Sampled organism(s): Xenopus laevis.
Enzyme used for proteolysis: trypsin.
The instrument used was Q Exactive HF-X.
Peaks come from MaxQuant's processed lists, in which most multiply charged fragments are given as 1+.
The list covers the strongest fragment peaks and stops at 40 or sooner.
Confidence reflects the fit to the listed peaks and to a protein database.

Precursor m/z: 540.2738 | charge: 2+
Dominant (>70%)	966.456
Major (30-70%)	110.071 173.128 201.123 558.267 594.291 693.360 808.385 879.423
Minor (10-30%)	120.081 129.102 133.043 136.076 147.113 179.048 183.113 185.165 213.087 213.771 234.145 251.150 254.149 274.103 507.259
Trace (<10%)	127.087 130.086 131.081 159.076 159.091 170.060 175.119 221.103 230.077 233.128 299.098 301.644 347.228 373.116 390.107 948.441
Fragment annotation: 147.113 y1, 234.145 y2, 347.228 y3, 507.259 y4, 594.291 y5, 693.360 y6, 808.385 y7, 879.423 y8, 966.456 y9, 201.123 b2, 129.102 y1-H2O, 130.086 y1-NH3, 948.441 y9-H2O, 183.113 b2-H2O, 254.149 b3-H2O, 173.128 a2, 131.081 int SA-CO, 159.076 int SA, 274.103 int SAD, 133.043 imm C(cam)
Ranking:
- ISADVSC(cam)LSK [0.99]
Elemental formula: C44H78N12O17S | Precursor error: +0.2 ppm | Explained intensity: 65% | Bonds covered: 9 of 9 | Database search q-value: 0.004 | Order taken from the database: none